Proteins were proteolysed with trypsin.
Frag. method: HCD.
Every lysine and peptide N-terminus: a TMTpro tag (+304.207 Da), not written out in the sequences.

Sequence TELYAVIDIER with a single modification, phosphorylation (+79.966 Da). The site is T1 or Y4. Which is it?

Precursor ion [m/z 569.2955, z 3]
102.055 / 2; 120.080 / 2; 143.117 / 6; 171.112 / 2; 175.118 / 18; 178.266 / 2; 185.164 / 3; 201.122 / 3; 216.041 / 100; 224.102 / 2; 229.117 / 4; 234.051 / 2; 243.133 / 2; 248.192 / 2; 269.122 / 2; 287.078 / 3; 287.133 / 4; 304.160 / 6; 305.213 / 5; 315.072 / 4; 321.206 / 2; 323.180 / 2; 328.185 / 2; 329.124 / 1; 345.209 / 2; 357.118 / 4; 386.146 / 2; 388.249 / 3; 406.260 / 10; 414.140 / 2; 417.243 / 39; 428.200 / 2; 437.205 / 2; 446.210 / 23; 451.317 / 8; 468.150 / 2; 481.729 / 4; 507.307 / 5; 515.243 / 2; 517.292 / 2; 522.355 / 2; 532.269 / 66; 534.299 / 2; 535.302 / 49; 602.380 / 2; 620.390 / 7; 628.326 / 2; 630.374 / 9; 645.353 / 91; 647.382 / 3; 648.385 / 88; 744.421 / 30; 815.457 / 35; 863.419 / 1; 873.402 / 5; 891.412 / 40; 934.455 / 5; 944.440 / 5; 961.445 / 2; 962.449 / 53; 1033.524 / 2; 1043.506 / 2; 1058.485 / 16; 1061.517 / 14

TELY(ph)AVIDIER, modified at Y4. Looking at b2 at 535.302, b3 at 648.385 and y8 at 1058.485, the match is with Y4, not with T1.

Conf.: 99%
Fragment matches: 175.118 y1 | 304.160 y2 | 417.243 y3 | 532.269 y4 | 645.353 y5 | 323.180 y5 2+ | 744.421 y6 | 815.457 y7 | 1058.485 y8 | 406.260 b1 | 535.302 b2 | 648.385 b3 | 891.412 b4 | 962.449 b5 | 1061.517 b6 | 287.133 y2-NH3 | 515.243 y4-NH3 | 628.326 y5-NH3 | 517.292 b2-H2O | 630.374 b3-H2O | 873.402 b4-H2O | 944.440 b5-H2O | 1043.506 b6-H2O | 507.307 a2 | 620.390 a3 | 863.419 a4 | 934.455 a5 | 1033.524 a6 | 143.117 int AV-CO | 171.112 int AV | 201.122 int ID-CO | 229.117 int ID | 243.133 int EL | 287.078 int Y(ph)A-CO | 315.072 int Y(ph)A | 328.185 int VID | 329.124 int LY(ph)-CO | 357.118 int LY(ph) | 414.140 int Y(ph)AV | 102.055 imm(E) | 216.041 imm(Y(ph)) | 305.213 intact tag